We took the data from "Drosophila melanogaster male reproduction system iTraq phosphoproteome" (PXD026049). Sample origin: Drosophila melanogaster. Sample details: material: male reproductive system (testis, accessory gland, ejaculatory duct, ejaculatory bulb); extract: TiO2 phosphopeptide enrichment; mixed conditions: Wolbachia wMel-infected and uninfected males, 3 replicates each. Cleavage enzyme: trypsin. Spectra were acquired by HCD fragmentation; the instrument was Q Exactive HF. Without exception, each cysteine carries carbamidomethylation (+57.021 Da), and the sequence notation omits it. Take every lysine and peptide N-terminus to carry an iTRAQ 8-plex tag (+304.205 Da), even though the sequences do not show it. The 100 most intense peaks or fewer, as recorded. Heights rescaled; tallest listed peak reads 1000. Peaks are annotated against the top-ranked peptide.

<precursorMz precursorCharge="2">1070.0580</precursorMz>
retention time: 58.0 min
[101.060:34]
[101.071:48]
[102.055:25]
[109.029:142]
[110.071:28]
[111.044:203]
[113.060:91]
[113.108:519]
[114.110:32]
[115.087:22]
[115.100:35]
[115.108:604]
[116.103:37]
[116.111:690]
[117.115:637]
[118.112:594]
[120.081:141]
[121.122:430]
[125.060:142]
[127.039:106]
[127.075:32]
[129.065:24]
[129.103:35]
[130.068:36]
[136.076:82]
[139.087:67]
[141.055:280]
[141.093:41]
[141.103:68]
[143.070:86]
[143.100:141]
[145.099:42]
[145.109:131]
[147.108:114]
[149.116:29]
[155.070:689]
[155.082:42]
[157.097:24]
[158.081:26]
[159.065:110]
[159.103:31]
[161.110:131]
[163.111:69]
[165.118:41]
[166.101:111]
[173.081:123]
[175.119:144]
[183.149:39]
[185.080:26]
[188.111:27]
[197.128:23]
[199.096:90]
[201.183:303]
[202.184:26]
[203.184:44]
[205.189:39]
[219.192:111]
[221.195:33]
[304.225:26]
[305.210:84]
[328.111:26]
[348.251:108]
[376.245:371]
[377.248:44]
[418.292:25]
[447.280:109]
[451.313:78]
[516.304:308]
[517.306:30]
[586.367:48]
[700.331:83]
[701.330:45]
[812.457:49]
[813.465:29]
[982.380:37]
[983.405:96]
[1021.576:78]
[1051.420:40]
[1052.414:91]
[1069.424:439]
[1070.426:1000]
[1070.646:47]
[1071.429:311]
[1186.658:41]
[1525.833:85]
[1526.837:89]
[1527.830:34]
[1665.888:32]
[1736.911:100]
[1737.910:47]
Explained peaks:
- y1, 175.119
- y5, 586.367
- y7, 812.457
- y10, 1186.658
- y13, 1525.833
- b1, 376.245
- b2, 447.280
- y9-H2O, 1021.576
- y15-H3PO4, 1665.888
- b3-H3PO4, 516.304
- a1, 348.251
- Q immonium, 101.071
- E immonium, 102.055
- cleaved tag, 305.210
- tag reporter, 113.108
- tag reporter, 114.110
- tag reporter, 115.108
- tag reporter, 116.103
- tag reporter, 116.111
- tag reporter, 117.115
- tag reporter, 118.112
- tag reporter, 121.122
- b1 isotope, 377.248
- b3-H3PO4 isotope, 517.306
- y7 isotope, 813.465
- y13 isotope, 1526.837
- y13 2nd isotope, 1527.830
Candidates, best first:
#1 AAS[+79.9663]PEIFLNPELQGIR, probability 0.90
Elemental formula: C86[13C]7H152N24[15N]O30P; Precursor error: -3.1 ppm; Intensity explained: 44%; Bond coverage: 7 of 15; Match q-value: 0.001; Measured neutral mass: 2138.101 Da; Order not shown by the fragments: P4-I6, F7-N9, P10-E11, L12-I15